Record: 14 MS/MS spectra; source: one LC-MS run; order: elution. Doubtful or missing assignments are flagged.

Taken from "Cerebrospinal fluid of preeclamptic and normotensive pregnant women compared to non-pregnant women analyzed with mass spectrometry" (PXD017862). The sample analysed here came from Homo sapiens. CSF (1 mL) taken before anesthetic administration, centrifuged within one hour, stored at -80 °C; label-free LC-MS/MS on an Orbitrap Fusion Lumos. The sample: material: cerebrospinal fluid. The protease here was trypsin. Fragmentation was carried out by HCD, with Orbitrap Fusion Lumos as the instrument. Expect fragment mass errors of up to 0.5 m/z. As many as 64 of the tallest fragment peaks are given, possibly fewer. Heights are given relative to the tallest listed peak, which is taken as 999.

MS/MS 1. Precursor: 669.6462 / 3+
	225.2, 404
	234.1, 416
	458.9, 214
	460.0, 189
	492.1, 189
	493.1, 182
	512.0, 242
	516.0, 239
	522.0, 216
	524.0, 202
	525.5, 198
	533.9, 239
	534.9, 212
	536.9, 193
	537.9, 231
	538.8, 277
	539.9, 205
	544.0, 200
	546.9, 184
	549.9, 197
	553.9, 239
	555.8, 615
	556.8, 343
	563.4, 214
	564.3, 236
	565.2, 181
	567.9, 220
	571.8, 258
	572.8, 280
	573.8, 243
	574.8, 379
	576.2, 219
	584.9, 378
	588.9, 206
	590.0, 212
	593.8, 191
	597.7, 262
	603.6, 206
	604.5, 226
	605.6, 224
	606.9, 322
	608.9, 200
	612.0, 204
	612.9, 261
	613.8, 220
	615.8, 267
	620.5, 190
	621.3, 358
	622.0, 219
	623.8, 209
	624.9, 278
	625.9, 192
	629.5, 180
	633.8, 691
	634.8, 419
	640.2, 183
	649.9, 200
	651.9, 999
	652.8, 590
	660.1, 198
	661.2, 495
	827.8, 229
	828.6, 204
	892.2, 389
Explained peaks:
- y_5, 563.4
- y_6, 620.5
- y_10++, 544.0
- y_15++, 827.8
- y_16++, 892.2
- b_2, 225.2
Best hit: SHKSYSCQVTHEGSTVEK (0.45); alternatively other (0.55)

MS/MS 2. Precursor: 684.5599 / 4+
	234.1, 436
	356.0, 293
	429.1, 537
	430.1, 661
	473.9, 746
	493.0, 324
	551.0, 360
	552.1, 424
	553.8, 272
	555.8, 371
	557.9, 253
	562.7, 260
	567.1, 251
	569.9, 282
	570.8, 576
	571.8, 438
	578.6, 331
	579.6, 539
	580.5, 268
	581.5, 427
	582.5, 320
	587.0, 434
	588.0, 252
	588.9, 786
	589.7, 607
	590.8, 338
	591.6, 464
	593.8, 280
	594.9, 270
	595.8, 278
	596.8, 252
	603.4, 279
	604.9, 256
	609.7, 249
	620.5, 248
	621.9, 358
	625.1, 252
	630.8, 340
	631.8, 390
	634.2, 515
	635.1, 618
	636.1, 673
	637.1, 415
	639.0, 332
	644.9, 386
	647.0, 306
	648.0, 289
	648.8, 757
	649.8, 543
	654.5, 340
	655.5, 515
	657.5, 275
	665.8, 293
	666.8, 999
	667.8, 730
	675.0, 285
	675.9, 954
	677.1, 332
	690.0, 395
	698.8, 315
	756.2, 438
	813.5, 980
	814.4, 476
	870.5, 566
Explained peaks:
- y_5, 655.5
- y_12++, 698.8
- y_15++, 870.5
Best hit: GKDSYETSQLDDQ(deam)SAETHSHKQSR (0.40); alternatively GKDSYETSQLDDQSAETHSHKQ(deam)SR (0.30); alternatively other (0.30)
Too few site-determining ions to place the modification firmly.

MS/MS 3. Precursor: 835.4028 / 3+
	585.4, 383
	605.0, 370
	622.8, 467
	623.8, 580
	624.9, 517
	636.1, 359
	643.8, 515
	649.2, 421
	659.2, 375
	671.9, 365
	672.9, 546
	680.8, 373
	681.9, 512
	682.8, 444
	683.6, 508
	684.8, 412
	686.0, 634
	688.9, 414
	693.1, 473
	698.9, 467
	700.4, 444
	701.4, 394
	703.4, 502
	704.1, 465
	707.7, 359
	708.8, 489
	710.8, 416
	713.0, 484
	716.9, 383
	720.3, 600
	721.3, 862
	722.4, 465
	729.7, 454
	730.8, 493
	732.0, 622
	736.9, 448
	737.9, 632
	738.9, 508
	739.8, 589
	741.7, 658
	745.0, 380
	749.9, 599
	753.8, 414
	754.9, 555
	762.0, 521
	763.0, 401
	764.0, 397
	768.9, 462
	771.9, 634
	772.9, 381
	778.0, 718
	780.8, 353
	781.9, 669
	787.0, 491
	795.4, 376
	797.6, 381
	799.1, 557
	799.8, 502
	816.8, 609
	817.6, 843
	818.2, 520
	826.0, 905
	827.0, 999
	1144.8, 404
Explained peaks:
- y_21++, 1144.8
- b_12++, 686.0
Best hit: SKEESHEQSAEQGKSSSQELGLK via the M+1 peak (0.30); alternatively other (0.70)

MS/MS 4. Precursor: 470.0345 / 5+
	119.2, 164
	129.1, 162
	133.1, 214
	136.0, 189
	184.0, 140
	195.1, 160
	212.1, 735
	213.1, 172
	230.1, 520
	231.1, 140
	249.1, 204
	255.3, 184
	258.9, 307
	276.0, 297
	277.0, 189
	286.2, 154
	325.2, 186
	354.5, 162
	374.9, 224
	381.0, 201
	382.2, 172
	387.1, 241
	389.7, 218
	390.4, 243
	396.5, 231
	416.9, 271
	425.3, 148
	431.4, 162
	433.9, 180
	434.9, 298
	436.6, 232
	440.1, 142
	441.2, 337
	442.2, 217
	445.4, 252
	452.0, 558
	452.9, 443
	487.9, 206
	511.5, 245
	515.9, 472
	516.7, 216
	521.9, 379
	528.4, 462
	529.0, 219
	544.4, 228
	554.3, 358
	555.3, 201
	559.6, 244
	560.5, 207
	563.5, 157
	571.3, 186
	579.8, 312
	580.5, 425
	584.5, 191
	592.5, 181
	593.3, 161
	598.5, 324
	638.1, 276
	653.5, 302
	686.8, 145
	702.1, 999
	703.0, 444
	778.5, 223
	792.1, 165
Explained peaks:
- y_3, 431.4
- y_4, 544.4
- y_6, 778.5
- y_9++, 579.8
- y_10++, 653.5
- y_11++, 702.1
- b_2, 230.1
- y_1-H2O, 129.1
- y_2-NH3, 286.2
- b_2-H2O, 212.1
Best hit: TQPN(deam)LDNC(cam)PFHDQPHLKRK (0.50); alternatively TQPNLDN(deam)C(cam)PFHDQPHLKRK (0.20); alternatively TQPNLDNC(cam)PFHDQ(deam)PHLKRK (0.15); alternatively TQ(deam)PNLDNC(cam)PFHDQPHLKRK (0.05)
Too few site-determining ions to place the modification firmly.
Protein match: Cystatin-C (CST3, P01034); Residues: 102-120; Species: Homo sapiens

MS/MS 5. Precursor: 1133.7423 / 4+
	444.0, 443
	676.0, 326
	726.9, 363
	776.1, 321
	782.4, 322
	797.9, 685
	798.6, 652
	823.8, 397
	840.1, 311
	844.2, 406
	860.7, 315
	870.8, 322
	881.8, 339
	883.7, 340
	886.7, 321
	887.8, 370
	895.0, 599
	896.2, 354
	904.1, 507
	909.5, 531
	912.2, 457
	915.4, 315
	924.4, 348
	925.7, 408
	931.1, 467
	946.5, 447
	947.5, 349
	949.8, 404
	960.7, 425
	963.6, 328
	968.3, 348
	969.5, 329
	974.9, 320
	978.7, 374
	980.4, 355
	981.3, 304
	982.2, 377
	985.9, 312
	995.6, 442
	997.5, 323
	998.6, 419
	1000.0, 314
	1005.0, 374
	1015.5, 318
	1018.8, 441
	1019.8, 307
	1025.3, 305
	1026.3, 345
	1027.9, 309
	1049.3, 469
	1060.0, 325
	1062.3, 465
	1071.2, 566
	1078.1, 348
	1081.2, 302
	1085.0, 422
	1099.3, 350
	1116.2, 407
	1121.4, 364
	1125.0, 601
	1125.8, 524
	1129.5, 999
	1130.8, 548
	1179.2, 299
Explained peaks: no assignments
Best hit: none found

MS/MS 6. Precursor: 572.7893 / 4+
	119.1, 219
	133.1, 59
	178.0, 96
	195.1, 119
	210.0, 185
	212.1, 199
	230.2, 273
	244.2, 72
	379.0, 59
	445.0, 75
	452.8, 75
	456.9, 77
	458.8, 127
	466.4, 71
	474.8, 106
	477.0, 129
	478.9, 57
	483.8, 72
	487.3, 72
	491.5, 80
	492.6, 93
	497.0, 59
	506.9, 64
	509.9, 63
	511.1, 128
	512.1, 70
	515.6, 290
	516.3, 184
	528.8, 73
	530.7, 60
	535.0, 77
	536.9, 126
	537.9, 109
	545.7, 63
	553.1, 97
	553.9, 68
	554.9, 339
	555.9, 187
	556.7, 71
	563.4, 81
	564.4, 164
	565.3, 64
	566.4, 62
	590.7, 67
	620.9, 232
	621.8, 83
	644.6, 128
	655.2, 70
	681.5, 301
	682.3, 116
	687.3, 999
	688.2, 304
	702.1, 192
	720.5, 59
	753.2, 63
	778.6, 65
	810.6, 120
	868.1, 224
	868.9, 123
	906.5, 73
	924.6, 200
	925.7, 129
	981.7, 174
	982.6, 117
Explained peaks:
- y_5, 681.5
- y_6, 778.6
- y_7, 906.5
- y_11++, 702.1
- y_13++, 810.6
- y_14++, 868.1
- y_15++, 924.6
- y_16++, 981.7
- y_17+++, 687.3
- b_2, 230.2
- b_9++, 492.6
- b_2-H2O, 212.1
- y_5 M+1, 682.3
Best hit: TQPNLDNCPFHDQPHLKRK (0.99)
Modifications: none; Protein match: Cystatin-C (CST3, P01034); Residues: 102-120; Species: Homo sapiens

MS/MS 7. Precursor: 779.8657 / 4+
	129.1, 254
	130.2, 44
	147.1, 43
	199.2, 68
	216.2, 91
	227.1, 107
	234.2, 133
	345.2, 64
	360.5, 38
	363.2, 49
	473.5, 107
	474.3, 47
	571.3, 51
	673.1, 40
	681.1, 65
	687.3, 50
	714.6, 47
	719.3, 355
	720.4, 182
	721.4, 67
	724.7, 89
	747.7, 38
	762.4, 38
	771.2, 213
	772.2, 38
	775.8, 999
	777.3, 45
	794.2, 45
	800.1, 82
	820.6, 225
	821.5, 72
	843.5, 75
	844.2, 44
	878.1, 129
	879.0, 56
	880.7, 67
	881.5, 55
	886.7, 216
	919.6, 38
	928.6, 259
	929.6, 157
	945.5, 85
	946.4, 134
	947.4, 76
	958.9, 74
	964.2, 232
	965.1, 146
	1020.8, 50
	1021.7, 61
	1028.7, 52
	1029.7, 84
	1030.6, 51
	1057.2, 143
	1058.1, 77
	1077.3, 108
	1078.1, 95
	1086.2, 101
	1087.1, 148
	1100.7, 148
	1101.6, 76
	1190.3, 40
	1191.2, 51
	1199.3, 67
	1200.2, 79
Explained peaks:
- y_1, 147.1
- y_2, 234.2
- y_3, 363.2
- y_8, 946.4
- y_15++, 820.6
- y_16++, 878.1
- y_17++, 928.6
- y_18++, 964.2
- y_19++, 1028.7
- y_20++, 1057.2
- y_21++, 1100.7
- y_25+++, 886.7
- b_20++, 1029.7
- b_21++, 1086.2
- b_21+++, 724.7
- b_23++, 1199.3
- b_23+++, 800.1
- y_1-H2O, 129.1
- y_2-H2O, 216.2
- y_3-H2O, 345.2
- b_2-H2O, 227.1
- b_5-H2O, 571.3
- b_21-H2O++, 1077.3
- y_8 M+1, 947.4
Best hit: EDSKEAEKSGEATDGARPQALPEPMQ(deam)ESK (0.55); alternatively EDSKEAEKSGEATDGARPQ(deam)ALPEPMQESK (0.35)
Too few site-determining ions to place the modification firmly.
Protein match: Chromogranin-A (CHGA, P10645); Residues: 134-162; Species: Homo sapiens

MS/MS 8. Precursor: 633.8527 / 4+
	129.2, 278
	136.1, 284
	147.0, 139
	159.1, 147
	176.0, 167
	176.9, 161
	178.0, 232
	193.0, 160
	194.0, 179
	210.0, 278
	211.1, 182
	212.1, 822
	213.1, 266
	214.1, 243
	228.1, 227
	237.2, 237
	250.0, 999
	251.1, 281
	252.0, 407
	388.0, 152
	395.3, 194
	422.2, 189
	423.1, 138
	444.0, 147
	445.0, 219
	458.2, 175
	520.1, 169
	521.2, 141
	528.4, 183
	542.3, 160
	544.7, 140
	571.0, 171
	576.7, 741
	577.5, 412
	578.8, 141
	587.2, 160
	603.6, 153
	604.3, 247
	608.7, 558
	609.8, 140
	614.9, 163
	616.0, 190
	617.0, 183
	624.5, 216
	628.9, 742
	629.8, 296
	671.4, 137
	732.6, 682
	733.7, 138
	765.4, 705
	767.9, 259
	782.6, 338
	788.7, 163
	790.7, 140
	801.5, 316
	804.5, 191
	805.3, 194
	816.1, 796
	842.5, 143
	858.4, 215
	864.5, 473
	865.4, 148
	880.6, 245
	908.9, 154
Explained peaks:
- y_1, 147.0
- y_5, 528.4
- y_9, 842.5
- y_16++, 816.1
- y_17++, 864.5
- y_17+++, 576.7
- b_2, 228.1
- b_7, 804.5
- immonium Y, 136.1
Best hit: VKVTVNYPPYISEAKGTGVPVGQK via the M+1 peak (0.90)
Modifications: none; Protein match: Neurotrimin (NTM, Q9P121); Residues: 215-238; Species: Homo sapiens

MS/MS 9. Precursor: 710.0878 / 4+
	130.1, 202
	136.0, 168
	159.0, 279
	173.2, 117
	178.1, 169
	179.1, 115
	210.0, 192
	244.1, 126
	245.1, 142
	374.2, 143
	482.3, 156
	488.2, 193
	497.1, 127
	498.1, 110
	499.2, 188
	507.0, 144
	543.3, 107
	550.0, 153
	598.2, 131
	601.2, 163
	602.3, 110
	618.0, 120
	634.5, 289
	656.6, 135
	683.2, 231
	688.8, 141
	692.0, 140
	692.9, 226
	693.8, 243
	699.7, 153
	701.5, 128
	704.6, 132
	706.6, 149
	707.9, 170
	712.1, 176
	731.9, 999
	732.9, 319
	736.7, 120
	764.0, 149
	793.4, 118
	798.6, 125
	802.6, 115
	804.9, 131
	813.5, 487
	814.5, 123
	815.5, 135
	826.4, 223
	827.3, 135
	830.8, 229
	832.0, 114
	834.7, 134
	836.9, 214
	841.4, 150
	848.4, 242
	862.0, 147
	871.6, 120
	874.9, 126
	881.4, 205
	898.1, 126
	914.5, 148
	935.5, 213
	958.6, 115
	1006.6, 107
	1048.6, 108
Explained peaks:
- y_7, 848.4
- y_12++, 683.2
- y_13++, 731.9
- y_14++, 813.5
- y_17++, 1006.6
- b_5, 601.2
- b_7, 826.4
- b_12++, 736.7
- b_15++, 881.4
- immonium Y, 136.0
- immonium W, 159.0
- b_7 M+1, 827.3
Best hit: ERADEPQWSLYPSDSQ(deam)VSEEVKTR (0.55); alternatively other (0.45)

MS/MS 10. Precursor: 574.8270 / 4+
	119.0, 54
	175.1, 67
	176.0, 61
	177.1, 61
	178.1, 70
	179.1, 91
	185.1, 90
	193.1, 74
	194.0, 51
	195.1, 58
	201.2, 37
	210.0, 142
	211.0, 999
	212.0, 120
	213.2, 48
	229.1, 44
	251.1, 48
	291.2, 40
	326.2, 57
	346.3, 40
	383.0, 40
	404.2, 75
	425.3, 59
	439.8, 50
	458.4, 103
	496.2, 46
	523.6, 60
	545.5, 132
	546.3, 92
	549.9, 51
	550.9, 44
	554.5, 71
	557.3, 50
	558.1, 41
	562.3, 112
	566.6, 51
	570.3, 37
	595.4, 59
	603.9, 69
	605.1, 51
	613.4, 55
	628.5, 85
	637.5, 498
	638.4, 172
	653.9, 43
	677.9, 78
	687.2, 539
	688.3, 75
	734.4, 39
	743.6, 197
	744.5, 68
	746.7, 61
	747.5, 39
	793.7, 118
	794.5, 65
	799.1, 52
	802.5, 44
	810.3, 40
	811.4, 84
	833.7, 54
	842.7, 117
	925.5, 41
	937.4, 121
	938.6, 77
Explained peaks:
- y_3, 291.2
- y_8, 802.5
- y_12++, 637.5
- y_13++, 687.2
- y_13+++, 458.4
- y_14++, 743.6
- y_16++, 842.7
- y_16+++, 562.3
- b_3, 326.2
- b_6, 613.4
- b_8, 811.4
- y_6-H2O, 557.3
- y_12-H2O++, 628.5
- b_2-H2O, 179.1
Best hit: VPQ(deam)VSTPTLVEVSRNLGKVGSK (0.90)
Modifications: deamidation on Q3; Protein match: Albumin (ALB, P02768); Residues: 439-460; Species: Homo sapiens

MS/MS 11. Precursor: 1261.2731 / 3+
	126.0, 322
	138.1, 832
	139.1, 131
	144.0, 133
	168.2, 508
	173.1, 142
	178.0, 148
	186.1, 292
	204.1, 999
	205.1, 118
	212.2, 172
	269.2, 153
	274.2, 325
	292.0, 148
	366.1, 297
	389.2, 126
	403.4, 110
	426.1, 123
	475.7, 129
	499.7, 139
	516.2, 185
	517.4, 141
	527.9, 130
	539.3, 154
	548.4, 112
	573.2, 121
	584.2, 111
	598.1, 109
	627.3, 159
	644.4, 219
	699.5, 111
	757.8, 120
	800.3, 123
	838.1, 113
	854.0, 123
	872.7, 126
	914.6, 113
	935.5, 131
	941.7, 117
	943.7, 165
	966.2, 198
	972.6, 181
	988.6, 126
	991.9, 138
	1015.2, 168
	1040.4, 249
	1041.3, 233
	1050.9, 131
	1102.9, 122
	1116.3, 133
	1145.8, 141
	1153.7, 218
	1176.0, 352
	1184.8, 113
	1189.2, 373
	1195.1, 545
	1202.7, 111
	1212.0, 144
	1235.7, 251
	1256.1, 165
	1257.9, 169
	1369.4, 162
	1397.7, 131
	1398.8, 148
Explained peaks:
- y_4, 403.4
- y_5, 516.2
- y_6, 644.4
- y_8, 872.7
- y_12++, 699.5
- y_16++, 943.7
- y_18++, 1040.4
- y_20++, 1153.7
- y_6-NH3, 627.3
- b_6-NH3, 539.3
- a_2, 173.1
- y_12 or b_26++, 1397.7
Best hit: SLGPNSC(cam)SANGPGLYLIHGPN(deam)LYC(cam)YSDVEKLNAAK via the M+1 peak (0.65); alternatively other (0.35)

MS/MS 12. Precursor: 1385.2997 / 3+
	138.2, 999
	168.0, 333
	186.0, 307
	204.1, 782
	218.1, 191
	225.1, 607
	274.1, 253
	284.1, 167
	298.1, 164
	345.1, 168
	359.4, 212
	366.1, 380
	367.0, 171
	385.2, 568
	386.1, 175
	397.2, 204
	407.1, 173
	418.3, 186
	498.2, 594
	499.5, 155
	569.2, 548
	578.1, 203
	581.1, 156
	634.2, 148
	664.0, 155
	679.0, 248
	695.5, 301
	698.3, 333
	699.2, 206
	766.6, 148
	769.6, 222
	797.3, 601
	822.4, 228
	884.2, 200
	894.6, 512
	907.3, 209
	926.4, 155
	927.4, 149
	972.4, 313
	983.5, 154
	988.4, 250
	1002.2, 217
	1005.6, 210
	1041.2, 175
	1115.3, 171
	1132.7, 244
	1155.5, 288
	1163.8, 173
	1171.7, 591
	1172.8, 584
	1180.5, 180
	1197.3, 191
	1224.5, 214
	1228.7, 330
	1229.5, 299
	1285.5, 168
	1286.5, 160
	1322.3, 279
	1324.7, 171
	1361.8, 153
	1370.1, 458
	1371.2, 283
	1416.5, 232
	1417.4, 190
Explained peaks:
- y_2, 218.1
- y_4, 418.3
- y_6, 695.5
- y_8, 983.5
- y_15++, 894.6
- y_21++, 1171.7
- y_23++, 1285.5
- y_25++, 1370.1
- b_2, 225.1
- b_3, 385.2
- b_4, 498.2
- b_5, 569.2
- b_6, 698.3
- b_7, 797.3
- b_8, 926.4
- b_10, 1155.5
- y_10-NH3, 1180.5
- b_3 M+1, 386.1
Best hit: SHC(cam)IAEVENDEMPADLPSLAADFVESKDVC(cam)KNYAEAK via the M+1 peak (0.50); alternatively SHC(cam)IAEVEN(deam)DEMPADLPSLAADFVESKDVC(cam)KNYAEAK (0.30); alternatively other (0.20)

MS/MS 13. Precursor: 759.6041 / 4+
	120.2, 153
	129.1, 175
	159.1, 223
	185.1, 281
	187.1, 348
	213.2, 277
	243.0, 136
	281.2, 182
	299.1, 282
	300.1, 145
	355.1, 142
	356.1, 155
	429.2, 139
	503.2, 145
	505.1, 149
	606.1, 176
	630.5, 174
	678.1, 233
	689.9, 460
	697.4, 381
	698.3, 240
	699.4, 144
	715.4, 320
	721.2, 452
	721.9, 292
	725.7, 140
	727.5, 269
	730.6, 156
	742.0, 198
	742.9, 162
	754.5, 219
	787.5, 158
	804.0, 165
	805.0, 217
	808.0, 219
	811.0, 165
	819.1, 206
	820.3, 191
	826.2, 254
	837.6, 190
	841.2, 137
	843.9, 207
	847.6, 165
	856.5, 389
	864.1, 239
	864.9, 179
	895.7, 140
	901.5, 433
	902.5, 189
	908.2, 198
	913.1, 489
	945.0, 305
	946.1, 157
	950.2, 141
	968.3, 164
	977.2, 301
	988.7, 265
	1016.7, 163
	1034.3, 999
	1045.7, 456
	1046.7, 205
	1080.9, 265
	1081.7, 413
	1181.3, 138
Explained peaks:
- y_5, 689.9
- y_8, 977.2
- y_13++, 787.5
- y_15++, 901.5
- y_16++, 945.0
- y_16+++, 630.5
- y_17++, 988.7
- y_18++, 1045.7
- y_18+++, 697.4
- y_19++, 1080.9
- y_19+++, 721.2
- y_21++, 1181.3
- y_22+++, 826.2
- b_2, 187.1
Best hit: DAEEDDSLANSSDLLKELLETGDN(deam)RER (0.80); alternatively other (0.20)

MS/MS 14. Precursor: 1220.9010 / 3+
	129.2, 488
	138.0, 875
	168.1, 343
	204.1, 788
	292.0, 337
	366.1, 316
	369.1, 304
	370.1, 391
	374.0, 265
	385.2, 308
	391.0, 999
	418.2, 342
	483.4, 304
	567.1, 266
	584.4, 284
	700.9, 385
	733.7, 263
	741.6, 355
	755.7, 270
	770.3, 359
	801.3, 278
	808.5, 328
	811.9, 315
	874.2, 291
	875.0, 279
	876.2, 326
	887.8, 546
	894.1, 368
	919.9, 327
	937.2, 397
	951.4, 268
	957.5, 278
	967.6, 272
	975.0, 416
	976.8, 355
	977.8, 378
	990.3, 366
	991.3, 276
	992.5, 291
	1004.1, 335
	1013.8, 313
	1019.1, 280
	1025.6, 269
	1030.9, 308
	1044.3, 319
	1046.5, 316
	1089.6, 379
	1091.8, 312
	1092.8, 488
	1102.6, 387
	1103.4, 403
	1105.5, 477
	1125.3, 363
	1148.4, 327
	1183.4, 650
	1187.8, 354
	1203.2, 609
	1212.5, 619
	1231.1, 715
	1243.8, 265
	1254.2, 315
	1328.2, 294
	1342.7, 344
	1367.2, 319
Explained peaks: no assignments
Best hit: unknown